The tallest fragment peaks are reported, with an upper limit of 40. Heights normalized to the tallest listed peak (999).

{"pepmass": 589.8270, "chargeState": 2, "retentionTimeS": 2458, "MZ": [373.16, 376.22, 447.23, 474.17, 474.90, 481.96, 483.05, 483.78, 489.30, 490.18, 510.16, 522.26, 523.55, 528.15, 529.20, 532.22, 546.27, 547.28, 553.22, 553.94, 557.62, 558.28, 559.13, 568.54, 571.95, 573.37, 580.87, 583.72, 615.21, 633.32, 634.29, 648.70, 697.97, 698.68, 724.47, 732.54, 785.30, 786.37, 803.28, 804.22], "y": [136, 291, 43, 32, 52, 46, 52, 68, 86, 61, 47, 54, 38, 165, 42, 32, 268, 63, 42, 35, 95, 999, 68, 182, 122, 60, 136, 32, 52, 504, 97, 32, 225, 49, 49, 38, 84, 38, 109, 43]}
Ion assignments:
376.22 y(1)
489.30 y(2)
633.32 y(4)
447.23 b(4)
803.28 b(8)
528.15 b(5)-H2O
615.21 b(6)-H2O
785.30 b(8)-H2O
546.27 y(3) or b(5)
580.87 parent-H2O 2+
529.20 b(5)-H2O isotope
634.29 y(4) isotope
786.37 b(8)-H2O isotope
804.22 b(8) isotope
Assignment: SEETVSGLK[+229.1629] [secure]
Molecular formula: C47[13C]4H88N11[15N]O19
Calculated monoisotopic mass: 1177.6393 Da
Precursor mass error: +0.1 ppm
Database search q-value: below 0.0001
Taxon: Homo sapiens
Neutral mass: 1177.639 Da
Residues whose order the peaks leave open: S1-T4, S6-G7

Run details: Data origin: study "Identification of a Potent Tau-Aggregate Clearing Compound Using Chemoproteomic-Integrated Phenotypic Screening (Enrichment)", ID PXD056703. The sample comes from Homo sapiens. Peptides were generated by digestion with trypsin. Instrument and fragmentation method: Orbitrap Fusion Lumos, CID. Fragment tolerance: 0.5 m/z.